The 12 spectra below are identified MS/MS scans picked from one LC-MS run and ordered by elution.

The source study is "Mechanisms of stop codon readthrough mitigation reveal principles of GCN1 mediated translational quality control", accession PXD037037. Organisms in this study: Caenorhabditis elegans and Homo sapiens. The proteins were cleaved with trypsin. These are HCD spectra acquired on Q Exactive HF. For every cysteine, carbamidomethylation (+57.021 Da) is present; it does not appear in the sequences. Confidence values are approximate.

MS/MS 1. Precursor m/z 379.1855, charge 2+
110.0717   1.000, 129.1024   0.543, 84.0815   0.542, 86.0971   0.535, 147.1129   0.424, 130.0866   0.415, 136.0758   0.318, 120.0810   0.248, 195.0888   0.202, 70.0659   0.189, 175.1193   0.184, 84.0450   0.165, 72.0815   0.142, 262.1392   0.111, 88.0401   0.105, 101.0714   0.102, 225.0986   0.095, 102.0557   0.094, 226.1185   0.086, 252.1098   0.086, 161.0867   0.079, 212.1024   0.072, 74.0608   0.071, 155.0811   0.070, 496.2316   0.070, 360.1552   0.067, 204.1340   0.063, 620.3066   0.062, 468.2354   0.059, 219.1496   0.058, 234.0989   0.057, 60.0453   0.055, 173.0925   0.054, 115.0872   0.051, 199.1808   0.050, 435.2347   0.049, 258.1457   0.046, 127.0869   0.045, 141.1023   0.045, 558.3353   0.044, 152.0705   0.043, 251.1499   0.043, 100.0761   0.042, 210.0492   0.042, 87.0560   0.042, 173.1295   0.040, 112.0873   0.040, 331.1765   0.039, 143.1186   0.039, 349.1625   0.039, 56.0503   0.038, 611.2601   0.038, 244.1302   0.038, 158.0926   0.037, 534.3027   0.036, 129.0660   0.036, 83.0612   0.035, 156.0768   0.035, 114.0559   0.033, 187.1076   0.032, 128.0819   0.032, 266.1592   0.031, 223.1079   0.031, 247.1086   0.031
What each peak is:
| m/z | ion |
|---|---|
| 147.1129 | y1 |
| 262.1392 | y2 |
| 620.3066 | y6 |
| 195.0888 | b2 |
| 252.1098 | b3 |
| 349.1625 | b4 |
| 496.2316 | b5 |
| 611.2601 | b6 |
| 129.1024 | y1-H2O |
| 130.0866 | y1-NH3 |
| 244.1302 | y2-H2O |
| 234.0989 | b3-H2O |
| 468.2354 | a5 |
| 212.1024 | internal GGP |
| 360.1552 | internal PFD |
| 70.0659 | immonium P |
| 84.0815 | immonium K-NH3 |
| 88.0401 | immonium D |
| 110.0717 | immonium H |
| 120.0810 | immonium F |
Likeliest peptide: HGGPFDK
ID confidence: almost certain, 99%
Close rivals: n/a
Chemical formula: C34H48N10O10; From protein: Saccharopine dehydrogenase (aass-1, U4PFH6); Protein's organism: Caenorhabditis elegans; Measured neutral mass: 756.356 Da

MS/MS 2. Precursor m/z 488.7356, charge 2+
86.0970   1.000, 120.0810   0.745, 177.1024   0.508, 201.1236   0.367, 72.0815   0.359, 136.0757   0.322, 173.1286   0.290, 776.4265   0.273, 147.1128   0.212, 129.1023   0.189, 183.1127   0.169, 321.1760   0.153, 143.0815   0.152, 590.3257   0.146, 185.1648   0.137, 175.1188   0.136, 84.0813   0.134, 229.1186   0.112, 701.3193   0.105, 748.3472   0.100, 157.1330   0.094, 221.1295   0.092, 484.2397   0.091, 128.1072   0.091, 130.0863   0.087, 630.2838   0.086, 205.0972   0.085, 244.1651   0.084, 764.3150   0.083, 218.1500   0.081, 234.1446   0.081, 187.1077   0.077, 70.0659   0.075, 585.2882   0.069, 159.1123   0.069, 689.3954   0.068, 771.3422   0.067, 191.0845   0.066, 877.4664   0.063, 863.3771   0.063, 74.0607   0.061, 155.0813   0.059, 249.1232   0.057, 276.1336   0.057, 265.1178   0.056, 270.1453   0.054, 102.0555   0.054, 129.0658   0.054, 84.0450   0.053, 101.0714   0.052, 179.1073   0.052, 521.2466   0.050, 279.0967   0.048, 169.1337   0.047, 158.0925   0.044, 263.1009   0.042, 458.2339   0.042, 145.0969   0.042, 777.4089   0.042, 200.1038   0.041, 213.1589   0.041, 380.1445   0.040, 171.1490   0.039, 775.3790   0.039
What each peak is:
| m/z | ion |
|---|---|
| 147.1128 | y1 |
| 234.1446 | y2 |
| 321.1760 | y3 |
| 484.2397 | y4 |
| 585.2882 | y5 |
| 748.3472 | y6 |
| 863.3771 | y7 |
| 229.1186 | b2 |
| 129.1023 | y1-H2O |
| 130.0863 | y1-NH3 |
| 201.1236 | a2 |
| 380.1445 | internal DYT |
| 74.0607 | immonium T |
| 84.0813 | immonium K-NH3 |
| 86.0970 | immonium L/I |
| 136.0757 | immonium Y |
Likeliest peptide: LDYTYSSK
ID confidence: almost certain, 99%
Close rivals: n/a
Chemical formula: C44H65N9O16; From protein: ER membrane protein complex subunit 4 (perm-3, Q9N4N3); Protein's organism: Caenorhabditis elegans; Measured neutral mass: 975.457 Da

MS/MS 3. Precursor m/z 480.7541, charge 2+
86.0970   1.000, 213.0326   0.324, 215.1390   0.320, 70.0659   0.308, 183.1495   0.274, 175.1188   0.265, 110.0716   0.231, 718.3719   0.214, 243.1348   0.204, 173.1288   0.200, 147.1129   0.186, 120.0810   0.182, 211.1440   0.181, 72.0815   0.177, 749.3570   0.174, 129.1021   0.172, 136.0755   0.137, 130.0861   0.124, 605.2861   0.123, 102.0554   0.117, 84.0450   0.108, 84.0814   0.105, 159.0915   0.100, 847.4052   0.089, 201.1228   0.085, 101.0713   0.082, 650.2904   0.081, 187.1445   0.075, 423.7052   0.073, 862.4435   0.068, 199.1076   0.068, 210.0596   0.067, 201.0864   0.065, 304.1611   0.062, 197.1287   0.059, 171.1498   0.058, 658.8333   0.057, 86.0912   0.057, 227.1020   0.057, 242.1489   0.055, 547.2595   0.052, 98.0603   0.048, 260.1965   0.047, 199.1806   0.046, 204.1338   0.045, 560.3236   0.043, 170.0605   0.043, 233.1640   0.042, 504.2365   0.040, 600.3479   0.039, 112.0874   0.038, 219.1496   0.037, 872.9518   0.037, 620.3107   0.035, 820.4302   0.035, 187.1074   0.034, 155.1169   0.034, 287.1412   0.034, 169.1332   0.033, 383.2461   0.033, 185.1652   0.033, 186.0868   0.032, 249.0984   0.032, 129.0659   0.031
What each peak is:
| m/z | ion |
|---|---|
| 175.1188 | y1 |
| 304.1611 | y2 |
| 504.2365 | y4 |
| 605.2861 | y5 |
| 718.3719 | y6 |
| 847.4052 | y7 |
| 243.1348 | b2 |
| 215.1390 | a2 |
| 84.0450 | immonium E-H2O |
| 86.0970 | immonium L/I |
| 102.0554 | immonium E |
| 112.0874 | immonium R-NH3 |
Likeliest peptide: LELTAEER
ID confidence: almost certain, 99%
Close rivals: n/a
Chemical formula: C40H69N11O16; From protein: RRM domain-containing protein (rbm-39, Q9N368); Protein's organism: Caenorhabditis elegans; Measured neutral mass: 959.494 Da

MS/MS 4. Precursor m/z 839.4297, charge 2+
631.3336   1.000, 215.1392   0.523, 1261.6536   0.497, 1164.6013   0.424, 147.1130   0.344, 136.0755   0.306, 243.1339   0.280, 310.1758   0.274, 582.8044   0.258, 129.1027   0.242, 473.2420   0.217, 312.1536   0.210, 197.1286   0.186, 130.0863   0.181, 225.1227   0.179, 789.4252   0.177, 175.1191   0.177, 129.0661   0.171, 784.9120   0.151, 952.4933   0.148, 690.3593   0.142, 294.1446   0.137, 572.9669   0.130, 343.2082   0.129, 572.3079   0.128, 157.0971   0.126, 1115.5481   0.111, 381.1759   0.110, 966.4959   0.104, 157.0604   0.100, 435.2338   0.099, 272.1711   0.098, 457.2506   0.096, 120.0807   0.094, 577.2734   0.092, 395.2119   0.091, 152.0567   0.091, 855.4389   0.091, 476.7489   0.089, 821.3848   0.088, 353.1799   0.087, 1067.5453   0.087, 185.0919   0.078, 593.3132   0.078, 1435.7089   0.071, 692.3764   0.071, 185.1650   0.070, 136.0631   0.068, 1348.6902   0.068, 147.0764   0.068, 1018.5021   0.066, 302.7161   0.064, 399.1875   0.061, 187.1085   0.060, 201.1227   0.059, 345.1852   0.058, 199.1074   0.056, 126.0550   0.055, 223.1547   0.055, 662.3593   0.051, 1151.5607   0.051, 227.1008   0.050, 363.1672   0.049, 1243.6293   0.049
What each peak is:
| m/z | ion |
|---|---|
| 147.1130 | y1 |
| 310.1758 | y2 |
| 473.2420 | y3 |
| 572.3079 | y4 |
| 966.4959 | y8 |
| 1067.5453 | y9 |
| 1164.6013 | y10 |
| 582.8044 | y10^2+ |
| 1261.6536 | y11 |
| 631.3336 | y11^2+ |
| 1348.6902 | y12 |
| 1435.7089 | y13 |
| 243.1339 | b2 |
| 129.1027 | y1-H2O |
| 130.0863 | y1-NH3 |
| 1243.6293 | y11-H2O |
| 225.1227 | b2-H2O |
| 312.1536 | b3-H2O |
| 399.1875 | b4-H2O |
| 215.1392 | a2 |
| 157.0971 | internal SP-CO |
| 185.0919 | internal SP |
| 199.1074 | internal PT |
| 201.1227 | internal LS |
| 353.1799 | internal PPTG |
| 577.2734 | internal PPTGSH |
| 136.0755 | immonium Y |
Likeliest peptide: ELSSPPTGSHIVYYK
ID confidence: almost certain, 99%
Close rivals: n/a
Chemical formula: C77H116N18O24; From protein: Zinc metalloproteinase nas-11 (nas-11, Q21432); Protein's organism: Caenorhabditis elegans; Measured neutral mass: 1676.845 Da

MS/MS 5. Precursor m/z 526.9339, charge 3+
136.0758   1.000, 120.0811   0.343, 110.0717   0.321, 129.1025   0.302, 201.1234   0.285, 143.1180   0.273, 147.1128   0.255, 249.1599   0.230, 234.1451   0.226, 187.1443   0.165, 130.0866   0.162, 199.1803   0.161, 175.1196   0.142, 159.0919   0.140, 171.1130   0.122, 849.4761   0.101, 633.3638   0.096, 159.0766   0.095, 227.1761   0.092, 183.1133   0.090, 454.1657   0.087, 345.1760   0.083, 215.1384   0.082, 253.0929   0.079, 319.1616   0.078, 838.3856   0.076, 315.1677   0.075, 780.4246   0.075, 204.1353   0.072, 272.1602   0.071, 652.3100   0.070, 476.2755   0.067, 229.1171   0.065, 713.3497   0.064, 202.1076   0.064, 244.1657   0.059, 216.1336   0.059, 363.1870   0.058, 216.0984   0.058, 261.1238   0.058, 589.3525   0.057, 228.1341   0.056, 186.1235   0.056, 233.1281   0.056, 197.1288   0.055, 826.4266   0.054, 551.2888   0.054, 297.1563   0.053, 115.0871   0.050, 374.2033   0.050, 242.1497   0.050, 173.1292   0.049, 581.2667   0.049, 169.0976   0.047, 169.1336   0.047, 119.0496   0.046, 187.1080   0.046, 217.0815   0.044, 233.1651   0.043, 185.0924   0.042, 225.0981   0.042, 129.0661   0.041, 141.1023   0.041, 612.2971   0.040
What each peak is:
| m/z | ion |
|---|---|
| 147.1128 | y1 |
| 234.1451 | y2 |
| 363.1870 | y3 |
| 476.2755 | y4 |
| 589.3525 | y5 |
| 849.4761 | y7 |
| 551.2888 | y9^2+ |
| 129.1025 | y1-H2O |
| 130.0866 | y1-NH3 |
| 216.1336 | y2-H2O |
| 345.1760 | y3-H2O |
| 249.1599 | a2 |
| 297.1563 | internal LNS-H2O |
| 315.1677 | internal LNS |
| 454.1657 | internal NSHD |
| 110.0717 | immonium H |
| 136.0758 | immonium Y |
Likeliest peptide: YLNSHDPYLLESK
ID confidence: almost certain, 99%
Close rivals: n/a
Chemical formula: C72H107N17O23; From protein: Putative pyridoxamine 5'-phosphate oxidase (F57B9.1, Q20939); Protein's organism: Caenorhabditis elegans; Measured neutral mass: 1577.780 Da

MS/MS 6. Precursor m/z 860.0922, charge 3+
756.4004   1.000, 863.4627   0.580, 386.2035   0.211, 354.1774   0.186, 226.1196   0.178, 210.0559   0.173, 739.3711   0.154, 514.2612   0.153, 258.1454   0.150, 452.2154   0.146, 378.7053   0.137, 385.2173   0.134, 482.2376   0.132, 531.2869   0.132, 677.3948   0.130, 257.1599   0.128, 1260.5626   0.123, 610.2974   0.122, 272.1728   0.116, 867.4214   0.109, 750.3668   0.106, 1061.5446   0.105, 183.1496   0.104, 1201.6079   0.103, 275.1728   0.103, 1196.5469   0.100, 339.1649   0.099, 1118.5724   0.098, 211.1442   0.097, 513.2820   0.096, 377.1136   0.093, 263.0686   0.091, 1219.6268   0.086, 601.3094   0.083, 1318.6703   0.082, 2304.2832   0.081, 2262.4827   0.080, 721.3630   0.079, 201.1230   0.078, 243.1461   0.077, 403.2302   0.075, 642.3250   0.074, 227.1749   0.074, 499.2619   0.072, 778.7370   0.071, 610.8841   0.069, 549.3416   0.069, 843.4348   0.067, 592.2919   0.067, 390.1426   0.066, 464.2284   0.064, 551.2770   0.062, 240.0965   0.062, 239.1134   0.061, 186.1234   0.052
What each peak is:
| m/z | ion |
|---|---|
| 275.1728 | y2 |
| 403.2302 | y3 |
| 531.2869 | y4 |
| 756.4004 | y6 |
| 378.7053 | y6^2+ |
| 1260.5626 | y10 |
| 211.1442 | b2 |
| 549.3416 | b6 |
| 677.3948 | b7 |
| 863.4627 | b9 |
| 1061.5446 | b11 |
| 1118.5724 | b12 |
| 1219.6268 | b13 |
| 257.1599 | y2-H2O |
| 258.1454 | y2-NH3 |
| 385.2173 | y3-H2O |
| 386.2035 | y3-NH3 |
| 513.2820 | y4-H2O |
| 514.2612 | y4-NH3 |
| 642.3250 | y5-NH3 |
| 739.3711 | y6-NH3 |
| 867.4214 | y7-NH3 |
| 1201.6079 | b13-H2O |
| 183.1496 | a2 |
| 201.1230 | internal TV |
| 226.1196 | internal QP |
| 263.0686 | internal DM(ox) |
| 354.1774 | internal QPQ |
| 377.1136 | internal DM(ox)N |
| 390.1426 | internal M(ox)NQ |
| 482.2376 | internal QPQQ |
| 610.2974 | internal PQQQQ |
Likeliest peptide: LPIGPAQGEPTGTVDM(ox)NQPQQQQK
ID confidence: almost certain, 99%
Close rivals: n/a
Chemical formula: C108H176N32O39S; From protein: small monomeric GTPase (rab-5, P91857); Protein's organism: Caenorhabditis elegans; Measured neutral mass: 2577.255 Da

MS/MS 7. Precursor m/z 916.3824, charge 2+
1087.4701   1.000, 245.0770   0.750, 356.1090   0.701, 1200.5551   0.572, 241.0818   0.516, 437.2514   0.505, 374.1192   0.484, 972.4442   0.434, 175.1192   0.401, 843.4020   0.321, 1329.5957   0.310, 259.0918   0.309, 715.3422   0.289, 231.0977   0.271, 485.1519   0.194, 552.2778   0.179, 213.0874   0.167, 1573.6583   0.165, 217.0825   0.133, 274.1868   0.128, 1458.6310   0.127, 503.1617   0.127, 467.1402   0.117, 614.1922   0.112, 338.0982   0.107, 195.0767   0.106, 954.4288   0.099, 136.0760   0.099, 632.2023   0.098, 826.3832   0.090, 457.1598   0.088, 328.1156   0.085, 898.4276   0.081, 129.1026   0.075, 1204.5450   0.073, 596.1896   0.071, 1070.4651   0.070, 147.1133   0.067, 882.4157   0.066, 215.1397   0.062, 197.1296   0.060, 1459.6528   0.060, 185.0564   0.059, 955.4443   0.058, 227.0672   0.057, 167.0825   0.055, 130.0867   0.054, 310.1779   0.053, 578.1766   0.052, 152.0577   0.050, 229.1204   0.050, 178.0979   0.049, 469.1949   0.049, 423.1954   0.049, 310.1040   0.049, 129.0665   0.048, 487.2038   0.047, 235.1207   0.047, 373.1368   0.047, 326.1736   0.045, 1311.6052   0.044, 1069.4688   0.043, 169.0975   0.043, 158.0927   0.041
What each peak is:
| m/z | ion |
|---|---|
| 175.1192 | y1 |
| 274.1868 | y2 |
| 437.2514 | y3 |
| 552.2778 | y4 |
| 715.3422 | y5 |
| 843.4020 | y6 |
| 972.4442 | y7 |
| 1087.4701 | y8 |
| 1200.5551 | y9 |
| 1329.5957 | y10 |
| 1458.6310 | y11 |
| 1573.6583 | y12 |
| 259.0918 | b2 |
| 374.1192 | b3 |
| 503.1617 | b4 |
| 632.2023 | b5 |
| 158.0927 | y1-NH3 |
| 954.4288 | y7-H2O |
| 1069.4688 | y8-H2O |
| 241.0818 | b2-H2O |
| 356.1090 | b3-H2O |
| 485.1519 | b4-H2O |
| 614.1922 | b5-H2O |
| 231.0977 | a2 |
| 217.0825 | internal ED-CO |
| 227.0672 | internal ED-H2O |
| 229.1204 | internal ID |
| 245.0770 | internal ED |
| 373.1368 | internal DEQ |
| 487.2038 | internal DEEI |
| 136.0760 | immonium Y |
Likeliest peptide: EEDEEIDEQYDYVR
ID confidence: almost certain, 99%
Close rivals: n/a
Chemical formula: C77H110N18O34; From protein: Calx-beta domain-containing protein (ncx-3, G5ECW0); Protein's organism: Caenorhabditis elegans; Measured neutral mass: 1830.750 Da

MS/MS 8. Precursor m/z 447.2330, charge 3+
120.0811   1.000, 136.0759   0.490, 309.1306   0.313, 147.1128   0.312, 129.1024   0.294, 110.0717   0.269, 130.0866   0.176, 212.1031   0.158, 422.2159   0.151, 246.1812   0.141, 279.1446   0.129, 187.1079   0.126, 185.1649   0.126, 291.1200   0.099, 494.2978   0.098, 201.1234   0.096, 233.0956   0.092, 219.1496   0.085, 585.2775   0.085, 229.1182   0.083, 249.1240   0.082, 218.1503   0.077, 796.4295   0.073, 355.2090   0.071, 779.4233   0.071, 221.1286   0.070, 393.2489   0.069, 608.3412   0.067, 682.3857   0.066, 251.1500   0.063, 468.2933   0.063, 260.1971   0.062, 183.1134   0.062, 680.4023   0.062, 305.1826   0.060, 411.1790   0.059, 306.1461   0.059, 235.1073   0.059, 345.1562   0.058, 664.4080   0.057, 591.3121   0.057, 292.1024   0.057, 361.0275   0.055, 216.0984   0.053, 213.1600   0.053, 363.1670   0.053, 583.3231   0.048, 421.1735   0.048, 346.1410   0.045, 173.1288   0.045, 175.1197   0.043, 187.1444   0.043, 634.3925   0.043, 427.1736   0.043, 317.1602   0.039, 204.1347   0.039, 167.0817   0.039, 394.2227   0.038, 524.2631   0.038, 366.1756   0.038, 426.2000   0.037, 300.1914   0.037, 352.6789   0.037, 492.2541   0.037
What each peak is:
| m/z | ion |
|---|---|
| 147.1128 | y1 |
| 246.1812 | y2 |
| 393.2489 | y3 |
| 494.2978 | y4 |
| 608.3412 | y5 |
| 309.1306 | b3 |
| 422.2159 | b4 |
| 585.2775 | b5 |
| 129.1024 | y1-H2O |
| 130.0866 | y1-NH3 |
| 591.3121 | y5-NH3 |
| 291.1200 | b3-H2O |
| 292.1024 | b3-NH3 |
| 394.2227 | a4 |
| 216.0984 | internal NT |
| 221.1286 | internal TF-CO |
| 249.1240 | internal TF |
| 251.1500 | internal HI |
| 345.1562 | internal FNT-H2O |
| 363.1670 | internal FNT |
| 110.0717 | immonium H |
| 120.0811 | immonium F |
| 136.0759 | immonium Y |
Likeliest peptide: GNHIYFNTFVK
ID confidence: almost certain, 99%
Close rivals: n/a
Chemical formula: C64H90N16O16; From protein: Chitinase-like protein C25A8.4 (cht-3, Q18143); Protein's organism: Caenorhabditis elegans; Measured neutral mass: 1338.677 Da

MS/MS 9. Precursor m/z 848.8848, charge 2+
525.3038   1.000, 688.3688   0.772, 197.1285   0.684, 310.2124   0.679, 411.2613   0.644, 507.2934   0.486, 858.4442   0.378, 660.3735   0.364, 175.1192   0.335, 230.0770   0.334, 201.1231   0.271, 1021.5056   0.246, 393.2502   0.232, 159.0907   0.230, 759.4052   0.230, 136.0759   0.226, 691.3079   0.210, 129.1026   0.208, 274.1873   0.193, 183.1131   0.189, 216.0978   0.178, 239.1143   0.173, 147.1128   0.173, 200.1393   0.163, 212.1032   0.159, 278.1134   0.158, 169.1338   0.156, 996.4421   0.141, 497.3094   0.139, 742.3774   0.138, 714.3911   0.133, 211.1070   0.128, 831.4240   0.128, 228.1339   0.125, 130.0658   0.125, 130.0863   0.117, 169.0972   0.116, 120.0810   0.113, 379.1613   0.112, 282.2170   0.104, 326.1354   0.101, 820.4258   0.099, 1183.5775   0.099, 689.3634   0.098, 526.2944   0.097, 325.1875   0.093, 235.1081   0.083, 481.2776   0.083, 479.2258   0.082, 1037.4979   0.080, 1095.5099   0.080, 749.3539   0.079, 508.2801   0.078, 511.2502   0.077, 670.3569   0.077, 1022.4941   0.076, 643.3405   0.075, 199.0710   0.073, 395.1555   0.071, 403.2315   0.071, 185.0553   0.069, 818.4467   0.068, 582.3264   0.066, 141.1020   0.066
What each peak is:
| m/z | ion |
|---|---|
| 147.1128 | y1 |
| 479.2258 | y4 |
| 691.3079 | y6 |
| 996.4421 | y9 |
| 1095.5099 | y10 |
| 129.1026 | y1-H2O |
| 130.0863 | y1-NH3 |
| 200.1393 | y2-H2O |
| 201.1231 | y2-NH3 |
| 120.0810 | immonium F |
| 159.0907 | immonium W |
Likeliest peptide: GTWQEVGTFPDCTAK
ID confidence: highly likely, 90%
Close rivals: n/a
Chemical formula: C74H109N19O25S; From protein: Twitchin (unc-22, Q23551); Protein's organism: Caenorhabditis elegans; Measured neutral mass: 1695.755 Da

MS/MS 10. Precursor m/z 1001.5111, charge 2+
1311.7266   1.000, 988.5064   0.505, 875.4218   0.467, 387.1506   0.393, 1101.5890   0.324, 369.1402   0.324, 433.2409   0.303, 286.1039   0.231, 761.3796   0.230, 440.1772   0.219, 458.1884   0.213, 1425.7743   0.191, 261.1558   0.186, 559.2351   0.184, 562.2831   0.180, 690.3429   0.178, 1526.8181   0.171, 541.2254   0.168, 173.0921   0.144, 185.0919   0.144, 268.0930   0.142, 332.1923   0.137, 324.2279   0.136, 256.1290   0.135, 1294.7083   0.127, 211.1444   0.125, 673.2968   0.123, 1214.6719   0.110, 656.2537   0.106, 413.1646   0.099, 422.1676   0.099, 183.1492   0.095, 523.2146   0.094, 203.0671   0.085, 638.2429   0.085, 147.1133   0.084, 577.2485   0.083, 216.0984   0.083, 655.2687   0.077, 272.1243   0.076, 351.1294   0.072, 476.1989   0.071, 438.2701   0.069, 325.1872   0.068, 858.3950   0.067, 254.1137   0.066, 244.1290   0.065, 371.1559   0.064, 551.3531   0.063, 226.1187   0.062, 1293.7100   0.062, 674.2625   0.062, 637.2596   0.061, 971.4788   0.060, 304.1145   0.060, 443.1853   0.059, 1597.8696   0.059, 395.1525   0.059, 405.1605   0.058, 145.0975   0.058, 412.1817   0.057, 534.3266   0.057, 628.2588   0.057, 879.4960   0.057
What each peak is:
| m/z | ion |
|---|---|
| 147.1133 | y1 |
| 261.1558 | y2 |
| 332.1923 | y3 |
| 433.2409 | y4 |
| 562.2831 | y5 |
| 690.3429 | y6 |
| 761.3796 | y7 |
| 875.4218 | y8 |
| 988.5064 | y9 |
| 1101.5890 | y10 |
| 1214.6719 | y11 |
| 1311.7266 | y12 |
| 1425.7743 | y13 |
| 1526.8181 | y14 |
| 203.0671 | b2 |
| 304.1145 | b3 |
| 405.1605 | b4 |
| 476.1989 | b5 |
| 577.2485 | b6 |
| 244.1290 | y2-NH3 |
| 858.3950 | y8-NH3 |
| 971.4788 | y9-NH3 |
| 1293.7100 | y12-H2O |
| 1294.7083 | y12-NH3 |
| 286.1039 | b3-H2O |
| 387.1506 | b4-H2O |
| 458.1884 | b5-H2O |
| 559.2351 | b6-H2O |
| 674.2625 | b7-NH3 |
| 145.0975 | internal TA-CO |
| 173.0921 | internal TA |
| 183.1492 | internal PL-CO |
| 211.1444 | internal PL |
| 216.0984 | internal TN |
| 324.2279 | internal PLL |
| 325.1872 | internal NPL |
| 438.2701 | internal NPLL |
| 443.1853 | internal NAQE |
| 551.3531 | internal PLLLN |
Likeliest peptide: DSTTATNPLLLNAQETANK
ID confidence: almost certain, 99%
Close rivals: n/a
Chemical formula: C83H140N24O33; From protein: MICOS complex subunit MIC60-1 (immt-1, Q22505); Protein's organism: Caenorhabditis elegans; Measured neutral mass: 2001.008 Da

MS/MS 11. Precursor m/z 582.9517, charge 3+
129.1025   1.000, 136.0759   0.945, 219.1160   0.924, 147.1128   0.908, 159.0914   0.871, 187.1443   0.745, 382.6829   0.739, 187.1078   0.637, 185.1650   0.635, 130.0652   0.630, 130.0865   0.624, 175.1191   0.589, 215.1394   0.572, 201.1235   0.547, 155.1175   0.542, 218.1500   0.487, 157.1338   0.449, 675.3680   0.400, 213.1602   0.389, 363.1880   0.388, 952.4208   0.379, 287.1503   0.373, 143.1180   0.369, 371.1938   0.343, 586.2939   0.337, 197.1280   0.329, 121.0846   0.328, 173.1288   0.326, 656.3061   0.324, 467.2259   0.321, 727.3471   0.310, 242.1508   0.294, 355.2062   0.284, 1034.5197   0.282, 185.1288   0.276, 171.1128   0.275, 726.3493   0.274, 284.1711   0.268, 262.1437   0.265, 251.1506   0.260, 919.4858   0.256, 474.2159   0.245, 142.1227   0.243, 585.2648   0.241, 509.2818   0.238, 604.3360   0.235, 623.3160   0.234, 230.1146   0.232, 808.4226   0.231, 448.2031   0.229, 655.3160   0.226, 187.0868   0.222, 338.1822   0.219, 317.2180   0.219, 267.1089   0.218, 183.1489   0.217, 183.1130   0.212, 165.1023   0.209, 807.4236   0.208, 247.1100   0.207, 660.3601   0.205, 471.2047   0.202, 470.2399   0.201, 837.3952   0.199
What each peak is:
| m/z | ion |
|---|---|
| 147.1128 | y1 |
| 262.1437 | y2 |
| 363.1880 | y3 |
| 604.3360 | y5 |
| 675.3680 | y6 |
| 338.1822 | y6^2+ |
| 919.4858 | y8 |
| 1034.5197 | y9 |
| 586.2939 | y10^2+ |
| 247.1100 | b2 |
| 129.1025 | y1-H2O |
| 130.0865 | y1-NH3 |
| 474.2159 | y4-NH3 |
| 183.1130 | b2-CH4SO |
| 471.2047 | b8-H2O^2+ |
| 219.1160 | a2 |
| 467.2259 | internal TDLH |
Likeliest peptide: M(ox)VTDLHDMLALQTDK
ID confidence: almost certain, 99%
Close rivals: n/a
Chemical formula: C73H123N19O26S2; From protein: SH3 domain-containing protein (abi-1, Q10929); Protein's organism: Caenorhabditis elegans; Measured neutral mass: 1745.833 Da

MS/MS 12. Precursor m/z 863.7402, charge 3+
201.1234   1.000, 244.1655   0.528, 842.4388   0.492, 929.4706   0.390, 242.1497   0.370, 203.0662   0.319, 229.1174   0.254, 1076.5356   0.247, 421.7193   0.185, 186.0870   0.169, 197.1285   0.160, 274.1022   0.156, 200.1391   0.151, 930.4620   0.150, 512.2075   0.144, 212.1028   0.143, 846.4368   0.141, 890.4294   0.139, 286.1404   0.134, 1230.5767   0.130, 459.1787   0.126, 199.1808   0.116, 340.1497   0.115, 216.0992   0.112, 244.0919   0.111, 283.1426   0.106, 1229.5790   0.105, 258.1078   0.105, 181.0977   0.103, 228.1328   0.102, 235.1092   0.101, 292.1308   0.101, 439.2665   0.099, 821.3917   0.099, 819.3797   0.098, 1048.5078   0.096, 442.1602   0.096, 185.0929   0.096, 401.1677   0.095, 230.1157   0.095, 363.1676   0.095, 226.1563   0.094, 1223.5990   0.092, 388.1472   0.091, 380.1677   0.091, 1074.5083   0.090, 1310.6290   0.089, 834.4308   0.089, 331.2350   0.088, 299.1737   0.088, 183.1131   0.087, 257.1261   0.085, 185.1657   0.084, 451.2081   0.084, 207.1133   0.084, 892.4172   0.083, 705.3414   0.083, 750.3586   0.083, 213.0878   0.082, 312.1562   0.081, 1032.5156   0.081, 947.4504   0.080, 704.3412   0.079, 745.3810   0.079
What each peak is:
| m/z | ion |
|---|---|
| 331.2350 | y3 |
| 745.3810 | y7 |
| 842.4388 | y8 |
| 421.7193 | y8^2+ |
| 929.4706 | y9 |
| 1076.5356 | y10 |
| 1223.5990 | y11 |
| 1310.6290 | y12 |
| 203.0662 | b2 |
| 274.1022 | b3 |
| 388.1472 | b4 |
| 459.1787 | b5 |
| 442.1602 | b5-NH3 |
| 512.2075 | b6-H2O |
| 257.1261 | internal ANA |
| 258.1078 | internal AAD |
| 380.1677 | internal HGAN |
Likeliest peptide: SDANAADAIHGANASFFSPNNADALK
ID confidence: highly likely, 90%
Close rivals: n/a
Chemical formula: C110H165N33O40; From protein: 6-phosphofructo-2-kinase/fructose-2,6-bisphosphatase (pfkb-1.2, Q21122); Protein's organism: Caenorhabditis elegans; Measured neutral mass: 2588.199 Da